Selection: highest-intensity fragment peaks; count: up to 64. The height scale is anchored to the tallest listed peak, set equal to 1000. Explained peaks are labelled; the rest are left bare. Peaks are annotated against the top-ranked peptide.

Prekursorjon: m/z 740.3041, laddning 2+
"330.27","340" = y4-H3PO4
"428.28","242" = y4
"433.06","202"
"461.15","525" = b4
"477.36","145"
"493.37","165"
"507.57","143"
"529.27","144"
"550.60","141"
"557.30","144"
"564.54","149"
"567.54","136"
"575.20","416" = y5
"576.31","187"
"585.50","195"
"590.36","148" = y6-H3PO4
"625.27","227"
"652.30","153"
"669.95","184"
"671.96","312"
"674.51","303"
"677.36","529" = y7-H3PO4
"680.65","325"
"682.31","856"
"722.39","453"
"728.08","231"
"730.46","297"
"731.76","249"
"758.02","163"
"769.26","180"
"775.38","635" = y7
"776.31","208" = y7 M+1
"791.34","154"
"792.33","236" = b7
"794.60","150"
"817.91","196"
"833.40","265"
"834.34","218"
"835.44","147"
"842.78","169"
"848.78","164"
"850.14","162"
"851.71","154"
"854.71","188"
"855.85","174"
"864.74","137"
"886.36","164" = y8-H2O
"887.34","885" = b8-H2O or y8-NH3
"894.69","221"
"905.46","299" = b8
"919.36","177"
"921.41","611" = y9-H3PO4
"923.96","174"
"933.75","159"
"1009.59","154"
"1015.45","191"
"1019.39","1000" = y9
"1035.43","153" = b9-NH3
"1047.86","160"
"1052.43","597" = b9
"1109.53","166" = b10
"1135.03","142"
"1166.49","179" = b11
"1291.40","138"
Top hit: [Gln->pyro-Glu]-QSYVDESLFGGS[Phospho]K
Conf.: 99%
Mods: cyclisation to pyroglutamate on the N-terminus and phosphorylation on S12; Molecular formula: C62H91N14O26P; Calculated mass: 1478.5967 Da; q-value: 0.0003

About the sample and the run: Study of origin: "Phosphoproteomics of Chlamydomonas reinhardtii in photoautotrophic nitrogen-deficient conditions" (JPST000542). Phosphopeptide-enriched digests of Chlamydomonas cells analysed by LC-MS/MS on an LTQ Orbitrap. Experimental condition: organism: Chlamydomonas reinhardtii; material: cells; genotype: tar1-1 mutant; medium: photoautotrophic, nitrogen-deficient, air with 5% CO2. Digestion enzyme: trypsin. MS used: LTQ Orbitrap. Expect fragment mass errors of up to 0.5 m/z.